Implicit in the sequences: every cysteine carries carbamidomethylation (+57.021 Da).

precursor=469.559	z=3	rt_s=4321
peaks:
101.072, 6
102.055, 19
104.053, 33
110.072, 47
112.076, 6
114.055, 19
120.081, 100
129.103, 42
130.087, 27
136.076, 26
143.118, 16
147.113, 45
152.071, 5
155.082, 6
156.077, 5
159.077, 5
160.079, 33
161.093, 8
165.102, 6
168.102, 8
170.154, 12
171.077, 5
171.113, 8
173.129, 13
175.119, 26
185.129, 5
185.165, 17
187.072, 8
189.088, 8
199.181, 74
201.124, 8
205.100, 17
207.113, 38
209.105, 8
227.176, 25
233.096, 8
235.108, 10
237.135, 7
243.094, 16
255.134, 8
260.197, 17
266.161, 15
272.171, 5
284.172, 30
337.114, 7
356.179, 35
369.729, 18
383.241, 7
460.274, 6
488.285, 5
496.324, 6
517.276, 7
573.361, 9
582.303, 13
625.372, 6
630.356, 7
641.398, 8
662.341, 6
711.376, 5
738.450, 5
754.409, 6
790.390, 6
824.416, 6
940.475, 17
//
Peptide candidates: {"MTSFGEEELVHK": "firm"}
Modifications: none
Elemental formula: C61H95N15O21S
Share of listed intensity explained: 41%
Protein: RING-type domain-containing protein (C18B12.4, Q9XX98)
Residues: 34-45
Measured neutral mass: 1405.655 Da
Order taken from the database: M1-T2, S3-F4, G5-E6
Peak annotations: 120.08 is immonium F; 110.07 is immonium H; 147.11 is y1; 129.10 is y1-H2O; 104.05 is immonium M; 284.17 is y2; 130.09 is y1-NH3; 102.06 is immonium E; 205.10 is a2; 940.48 is y8; 266.16 is y2-H2O; 233.10 is b2; 383.24 is y3; 496.32 is y4; 625.37 is y5; 754.41 is y6

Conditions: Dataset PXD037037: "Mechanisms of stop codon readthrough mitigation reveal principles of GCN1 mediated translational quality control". Species in the dataset: Caenorhabditis elegans and Homo sapiens. Protease: trypsin. Recorded with HCD fragmentation (instrument: Q Exactive HF).